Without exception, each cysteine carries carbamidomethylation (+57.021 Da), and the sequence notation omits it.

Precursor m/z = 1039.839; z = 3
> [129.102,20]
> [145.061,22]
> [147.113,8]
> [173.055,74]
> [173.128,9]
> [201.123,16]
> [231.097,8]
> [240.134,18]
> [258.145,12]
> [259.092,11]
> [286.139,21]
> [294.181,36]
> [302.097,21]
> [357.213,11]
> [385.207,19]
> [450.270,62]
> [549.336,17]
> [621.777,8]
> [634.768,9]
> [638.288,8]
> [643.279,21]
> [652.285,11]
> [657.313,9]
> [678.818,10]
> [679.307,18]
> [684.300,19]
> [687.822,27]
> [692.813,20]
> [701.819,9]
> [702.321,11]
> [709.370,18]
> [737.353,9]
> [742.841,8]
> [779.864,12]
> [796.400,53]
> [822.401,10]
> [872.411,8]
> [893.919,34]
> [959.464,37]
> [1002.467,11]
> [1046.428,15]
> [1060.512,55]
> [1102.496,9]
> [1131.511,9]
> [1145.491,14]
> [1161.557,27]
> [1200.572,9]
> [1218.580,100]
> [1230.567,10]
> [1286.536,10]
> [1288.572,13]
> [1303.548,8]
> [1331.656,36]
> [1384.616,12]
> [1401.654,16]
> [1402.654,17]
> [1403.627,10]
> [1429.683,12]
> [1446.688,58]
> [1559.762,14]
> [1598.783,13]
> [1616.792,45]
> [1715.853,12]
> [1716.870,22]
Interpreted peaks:
y1	147.11
y2	294.18
y4	450.27
y5	549.34
y6	709.37
y7	796.40
y8	959.46
y9	1060.51
y10	1161.56
y11	1218.58
y12	1331.66
y13	1446.69
y14	1559.76
y15	1616.79
y16	1715.85
b1	173.06
b2	302.10
b8	1046.43
b9	1145.49
b11^2+	652.29
b12^2+	701.82
b14^2+	779.86
b16^2+	893.92
y1-H2O	129.10
y11-H2O	1200.57
y15-H2O	1598.78
b11-NH3	1286.54
b11-H2O^2+	643.28
b12-H2O	1384.62
b12-H2O^2+	692.81
b13-NH3^2+	742.84
a1	145.06
internal-TV-CO	173.13
internal-TV	201.12
internal-EE-CO	231.10
internal-KE-H2O	240.13
internal-KE	258.15
internal-EE	259.09
internal-GID	286.14
internal-VGTV	357.21
internal-VGID	385.21
b12^2+ isotope	702.32
y16 isotope	1716.87
ID: (carb)-EEEDKKEDVGTVVGIDLGTTYSCVGVFK
How sure: near certain, 99%
PTMs: carbamylation on the N-terminus; Calculated mass: 3116.4860 Da; Matched intensity: 81%; Backbone bonds with an ion: 20 of 27; Source protein: Endoplasmic reticulum chaperone BiP (HSPA5, P11021); Protein positions: 19-46; Protein's organism: Homo sapiens; Neutral mass: 3116.495 Da

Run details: Source species: Homo sapiens. Recorded for this sample: clinical group: histologically normal; time: fetal; material: testis; extract: basic reversed-phase peptide fractionation; method: basic reversed-phase fractionation, LTQ Orbitrap Elite; fraction: 11. Fragmentation by HCD.